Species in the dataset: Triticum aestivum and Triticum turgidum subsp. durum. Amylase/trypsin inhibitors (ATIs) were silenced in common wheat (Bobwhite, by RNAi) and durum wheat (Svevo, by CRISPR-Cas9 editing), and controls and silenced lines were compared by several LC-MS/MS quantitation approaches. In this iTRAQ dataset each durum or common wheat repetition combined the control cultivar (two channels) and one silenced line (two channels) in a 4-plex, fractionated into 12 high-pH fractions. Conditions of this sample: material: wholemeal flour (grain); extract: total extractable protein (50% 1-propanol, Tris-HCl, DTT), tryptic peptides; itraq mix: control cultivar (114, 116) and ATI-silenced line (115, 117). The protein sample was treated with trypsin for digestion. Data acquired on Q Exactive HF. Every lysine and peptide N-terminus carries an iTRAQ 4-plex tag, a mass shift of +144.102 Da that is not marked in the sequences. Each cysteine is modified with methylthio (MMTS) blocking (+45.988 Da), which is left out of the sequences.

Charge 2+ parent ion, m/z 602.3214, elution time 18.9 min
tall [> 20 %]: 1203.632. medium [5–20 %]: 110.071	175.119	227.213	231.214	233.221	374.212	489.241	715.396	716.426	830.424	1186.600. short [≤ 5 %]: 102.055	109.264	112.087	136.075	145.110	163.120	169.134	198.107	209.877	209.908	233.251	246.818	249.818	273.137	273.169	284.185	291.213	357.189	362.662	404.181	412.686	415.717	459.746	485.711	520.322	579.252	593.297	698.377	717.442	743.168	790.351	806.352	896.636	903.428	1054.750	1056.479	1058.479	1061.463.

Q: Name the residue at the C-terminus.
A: R, that is, arginine.

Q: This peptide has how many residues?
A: It has 8 residues.

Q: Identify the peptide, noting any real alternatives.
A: RLWDDAQR (prob. 95%)

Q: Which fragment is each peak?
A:
112.087,R-NH3 immonium
145.110,tag ion
175.119,y1
357.189,y3-NH3
374.212,y3
415.717,b5^2
489.241,y4
698.377,b4-NH3
715.396,b4
790.351,y6
830.424,b5
903.428,y7
1203.632,p